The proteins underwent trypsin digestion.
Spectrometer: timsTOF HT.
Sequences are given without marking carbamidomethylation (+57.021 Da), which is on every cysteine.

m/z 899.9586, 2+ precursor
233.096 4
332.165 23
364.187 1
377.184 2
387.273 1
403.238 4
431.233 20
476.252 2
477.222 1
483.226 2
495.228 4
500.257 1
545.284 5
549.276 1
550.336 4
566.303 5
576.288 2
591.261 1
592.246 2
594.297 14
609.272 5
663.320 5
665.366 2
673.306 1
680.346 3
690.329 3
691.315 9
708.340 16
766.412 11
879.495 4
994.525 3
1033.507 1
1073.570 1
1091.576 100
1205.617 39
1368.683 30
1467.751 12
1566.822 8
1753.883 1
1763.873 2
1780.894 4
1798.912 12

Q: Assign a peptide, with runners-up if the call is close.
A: TMVVYNPDITN(deam)YIVR [0.99]

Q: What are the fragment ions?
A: 233.096 (b2), 332.165 (b3), 377.184 (internal-VYN), 387.273 (y3), 403.238 (a4), 431.233 (b4), 476.252 (internal-VVYN), 550.336 (y4), 566.303 (a5), 576.288 (b5-18), 594.297 (b5), 665.366 (y5), 680.346 (a6), 690.329 (b6-18), 691.315 (b6-17), 708.340 (b6), 766.412 (y6), 879.495 (y7), 994.525 (y8), 1033.507 (b9), 1073.570 (y9-18), 1091.576 (y9), 1205.617 (y10), 1368.683 (y11), 1467.751 (y12), 1566.822 (y13), 1798.912 (parent)

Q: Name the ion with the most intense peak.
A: The ion at m/z 1091.576 is y9, corresponding to the last 9 residues (PDITNYIVR), charge 1+.